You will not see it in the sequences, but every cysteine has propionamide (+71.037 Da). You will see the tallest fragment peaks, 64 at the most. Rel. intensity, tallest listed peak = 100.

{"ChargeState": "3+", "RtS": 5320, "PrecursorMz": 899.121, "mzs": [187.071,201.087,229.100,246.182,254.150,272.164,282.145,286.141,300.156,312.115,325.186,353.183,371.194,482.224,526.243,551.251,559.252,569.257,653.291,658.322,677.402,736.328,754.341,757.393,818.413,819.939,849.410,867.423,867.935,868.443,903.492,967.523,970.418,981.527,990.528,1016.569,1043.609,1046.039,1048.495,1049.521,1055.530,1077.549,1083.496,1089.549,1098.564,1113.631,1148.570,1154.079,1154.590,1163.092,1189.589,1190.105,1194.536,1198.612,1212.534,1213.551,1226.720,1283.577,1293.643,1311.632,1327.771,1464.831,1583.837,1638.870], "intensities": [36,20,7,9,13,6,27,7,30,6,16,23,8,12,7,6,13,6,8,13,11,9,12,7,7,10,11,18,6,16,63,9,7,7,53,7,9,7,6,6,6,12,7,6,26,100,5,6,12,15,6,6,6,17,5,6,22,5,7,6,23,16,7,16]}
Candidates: {"EGLAESEPMICHTLPLPEGFQVVK": "99%"}
Chemical formula: C120H191N29O37S2
Explained intensity: 75%
Cleavages seen: 14 of 23
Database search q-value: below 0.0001
Source protein: Transcriptional repressor CTCF (CTCF, P49711)
Organism: Homo sapiens
Precursor neutral mass: 2694.341 Da
Peak assignments:
y2: 246.182
y6: 677.402
y8: 903.492
y9: 1016.569
y10: 1113.631
y11: 1226.720
y12: 1327.771
y13: 1464.831
y14: 1638.870
y14(2+): 819.939
y17(2+): 990.528
y19(2+): 1098.564
y20(2+): 1163.092
y21(2+): 1198.612
b2: 187.071
b3: 300.156
b4: 371.194
y17-H2O(2+): 981.527
y18-H2O(2+): 1046.039
y19-H2O(2+): 1089.549
y20-H2O(2+): 1154.079
y20-NH3(2+): 1154.590
y21-H2O(2+): 1189.589
y21-NH3(2+): 1190.105
b3-H2O: 282.145
b4-H2O: 353.183
b5-H2O: 482.224
b6-H2O: 569.257
a3: 272.164
internal-AE: 201.087
internal-PM: 229.100
internal-CH: 312.115
internal-ICHT: 526.243
internal-PEGFQ: 559.252
internal-PMICH: 653.291
internal-PEGFQV: 658.322
internal-PMICHT: 754.341

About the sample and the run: The material is from Homo sapiens. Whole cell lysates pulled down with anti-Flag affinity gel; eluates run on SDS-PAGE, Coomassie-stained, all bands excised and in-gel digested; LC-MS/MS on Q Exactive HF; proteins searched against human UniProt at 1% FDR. Proteolytic enzyme: trypsin. MS2 spectra: HCD, acquired on Q Exactive HF.